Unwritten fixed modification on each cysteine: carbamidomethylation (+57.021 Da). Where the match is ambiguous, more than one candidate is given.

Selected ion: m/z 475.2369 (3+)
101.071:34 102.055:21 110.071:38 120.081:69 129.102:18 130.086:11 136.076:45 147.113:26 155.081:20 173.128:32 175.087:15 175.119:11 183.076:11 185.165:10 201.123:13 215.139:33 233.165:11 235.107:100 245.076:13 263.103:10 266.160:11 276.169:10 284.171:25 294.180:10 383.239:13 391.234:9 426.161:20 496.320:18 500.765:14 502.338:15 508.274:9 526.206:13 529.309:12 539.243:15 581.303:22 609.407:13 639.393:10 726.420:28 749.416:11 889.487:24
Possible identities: {"DFGSQYSHLITR": "99%"}
Mods: none
Molecular formula: C63H94N18O20
Theoretical neutral mass: 1422.6892 Da
Intensity explained: 55%
Cleavages seen: 7 of 11
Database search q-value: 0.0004
Protein match: GMP synthase [glutamine-hydrolyzing] (GUA1, Q5APF2)
Location: 23-34
Order taken from the database: D1-F2, G3-Q5
Identified fragments: 235.11 -> a_2, 120.08 -> Imm-F, 136.08 -> Imm-Y, 110.07 -> Imm-H, 101.07 -> Imm-Q, 215.14 -> internal IT, 726.42 -> y_6, 889.49 -> y_7, 581.30 -> y_10++, 502.34 -> y_4, 500.77 -> y_8-NH3++, 175.12 -> y_1, 639.39 -> y_5, 263.10 -> b_2, 276.17 -> y_2

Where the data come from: For digestion, trypsin was used. Precursor fragmentation: HCD.